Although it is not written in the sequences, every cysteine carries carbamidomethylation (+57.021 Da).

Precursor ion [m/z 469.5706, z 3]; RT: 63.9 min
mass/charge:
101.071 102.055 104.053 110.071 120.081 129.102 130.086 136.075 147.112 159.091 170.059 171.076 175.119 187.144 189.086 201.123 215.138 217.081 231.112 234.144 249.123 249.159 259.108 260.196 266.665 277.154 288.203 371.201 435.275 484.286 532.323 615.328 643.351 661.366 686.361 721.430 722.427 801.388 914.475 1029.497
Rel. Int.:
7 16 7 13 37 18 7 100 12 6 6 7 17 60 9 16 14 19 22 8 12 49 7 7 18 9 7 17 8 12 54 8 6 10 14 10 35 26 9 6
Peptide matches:
  YLTDIDAMLHSK - confident, 99%
PTMs: none
Precursor mass error: -0.8 ppm
Share of listed intensity explained: 58%
Backbone bonds with an ion: 10 of 11
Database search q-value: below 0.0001
Precursor neutral mass: 1405.690 Da
Peak labels: 104.053 = imm M, 110.071 = imm H, 129.102 = y1-H2O, 130.086 = y1-NH3, 136.075 = imm Y, 147.112 = y1, 187.144 = int. LT-CO, 189.086 = int. TD-CO, 215.138 = int. LT, 217.081 = int. TD, 234.144 = y2, 249.159 = a2, 277.154 = b2, 371.201 = y3, 484.286 = y4, 615.328 = y5, 686.361 = y6, 801.388 = y7, 914.475 = y8, 1029.497 = y9

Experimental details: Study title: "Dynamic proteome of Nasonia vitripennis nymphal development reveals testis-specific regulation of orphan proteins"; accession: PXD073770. Sample from Nasonia vitripennis. Enzymatic digestion was performed using trypsin. The instrument in this experiment was Q Exactive HF.